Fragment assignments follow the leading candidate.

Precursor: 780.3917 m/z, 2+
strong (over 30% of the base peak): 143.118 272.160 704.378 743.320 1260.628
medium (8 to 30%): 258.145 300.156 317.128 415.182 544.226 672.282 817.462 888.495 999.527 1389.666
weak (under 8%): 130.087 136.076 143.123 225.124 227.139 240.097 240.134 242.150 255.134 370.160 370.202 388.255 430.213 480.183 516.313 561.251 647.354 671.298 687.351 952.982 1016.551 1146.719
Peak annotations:
m/z 388.255: y3
m/z 516.313: y4
m/z 647.354: y5
m/z 704.378: y6
m/z 817.462: y7
m/z 888.495: y8
m/z 1016.551: y9
m/z 1260.628: y11
m/z 1389.666: y12
m/z 300.156: b2
m/z 415.182: b3
m/z 544.226: b4
m/z 672.282: b5
m/z 743.320: b6
m/z 130.087: y1-NH3
m/z 258.145: y2-NH3
m/z 687.351: y6-NH3
m/z 999.527: y9-NH3
m/z 143.118: a1
m/z 272.160: a2
m/z 242.150: int(QL)
m/z 317.128: int(GMQ)
m/z 430.213: int(LGMQ)
Interpretation: (cam)-IEDEQALGMQLQK
Estimated confidence: 0.90
Modified residues: carbamidomethylation on the N-terminus
Elemental formula: C65H110N18O24S
Calculated monoisotopic mass: 1558.7661 Da
Bonds covered: 10 of 12
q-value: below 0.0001
Measured neutral mass: 1558.769 Da
Residues the ladder does not order: L11-K13

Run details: Species sampled: Mus musculus. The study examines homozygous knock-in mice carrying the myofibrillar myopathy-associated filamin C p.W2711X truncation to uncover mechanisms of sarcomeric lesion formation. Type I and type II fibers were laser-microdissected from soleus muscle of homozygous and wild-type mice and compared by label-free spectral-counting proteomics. Laser microdissection of type I and II soleus fiber sarcoplasm; formic acid lysis, reduction/alkylation, tryptic digestion; ~200 ng peptides on UltiMate 3000 nano LC coupled to Q Exactive, label-free DDA; Mascot search, spectral counting. Experimental condition: material: soleus muscle fiber sarcoplasm, laser-microdissected; extract: tryptic digest. Digestion of the proteins employed trypsin. Acquired on Q Exactive.